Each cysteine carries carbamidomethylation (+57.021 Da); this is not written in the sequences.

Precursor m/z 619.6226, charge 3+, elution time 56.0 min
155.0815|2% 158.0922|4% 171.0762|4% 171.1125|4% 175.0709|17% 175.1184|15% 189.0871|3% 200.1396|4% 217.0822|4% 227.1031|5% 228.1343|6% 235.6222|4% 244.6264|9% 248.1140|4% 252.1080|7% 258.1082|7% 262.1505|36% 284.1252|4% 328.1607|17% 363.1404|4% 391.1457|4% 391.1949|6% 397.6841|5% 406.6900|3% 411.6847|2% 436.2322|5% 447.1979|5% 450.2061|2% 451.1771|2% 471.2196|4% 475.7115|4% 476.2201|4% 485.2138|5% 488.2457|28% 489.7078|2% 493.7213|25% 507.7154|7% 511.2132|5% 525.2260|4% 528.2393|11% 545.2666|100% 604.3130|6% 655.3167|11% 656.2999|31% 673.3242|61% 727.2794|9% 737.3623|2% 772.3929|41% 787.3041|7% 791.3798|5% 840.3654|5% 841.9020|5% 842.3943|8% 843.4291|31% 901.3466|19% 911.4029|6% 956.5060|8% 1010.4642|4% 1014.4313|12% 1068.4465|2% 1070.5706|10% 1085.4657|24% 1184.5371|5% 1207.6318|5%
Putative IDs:
  SSTDMQHNIAVQGPESR | 0.99
PTMs: none | Molecular formula: C74H121N25O29S | Share of listed intensity explained: 82% | Cleavages seen: 14 of 16 | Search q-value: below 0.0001 | From protein: Trimethylamine-oxide aldolase (tdm, Q5LT52) | Location: 546-562 | Precursor neutral mass: 1855.846 Da | Order taken from the database: M5-Q6
Assignments:
y1+	175.12
y2+	262.15
y3+	391.19
y4+	488.25
y4++	244.63
y5+	545.27
y6+	673.32
y7+	772.39
y8+	843.43
y9+	956.51
y11++	604.31
y14++	791.38
y15++	841.90
b2+	175.07
b4+	391.15
b7+	787.30
b8+	901.35
b8++	451.18
b9+	1014.43
b9++	507.72
b10+	1085.47
b11+	1184.54
y1-NH3+	158.09
y4-NH3+	471.22
y4-H2O++	235.62
y5-NH3+	528.24
y6-H2O+	655.32
y6-NH3+	656.30
y6-H2O++	328.16
b3-H2O+	258.11
b10-NH3+	1068.45
int GP	155.08
int ST-H2O	171.08
int AV	171.11
int ST	189.09
int NI-CO	200.14
int TD	217.08
int PE	227.10
int NI	228.13
int HN	252.11
int GPE	284.13
int HNIA	436.23

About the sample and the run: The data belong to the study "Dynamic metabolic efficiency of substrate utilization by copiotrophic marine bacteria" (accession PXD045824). Species listed for the study: Alteromonas macleodii and Ruegeria pomeroyi DSS-3. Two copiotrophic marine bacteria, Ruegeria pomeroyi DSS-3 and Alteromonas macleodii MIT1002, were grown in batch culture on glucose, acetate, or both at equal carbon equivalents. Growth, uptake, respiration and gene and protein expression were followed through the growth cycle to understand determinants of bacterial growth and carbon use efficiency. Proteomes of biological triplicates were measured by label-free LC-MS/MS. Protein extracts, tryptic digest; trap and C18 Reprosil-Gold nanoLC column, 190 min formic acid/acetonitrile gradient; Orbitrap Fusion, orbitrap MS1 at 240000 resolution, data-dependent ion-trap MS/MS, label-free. Sample details: strain: DSS-3; material: cells; medium: acetate. The proteins underwent trypsin digestion. The instrument used was Orbitrap Fusion.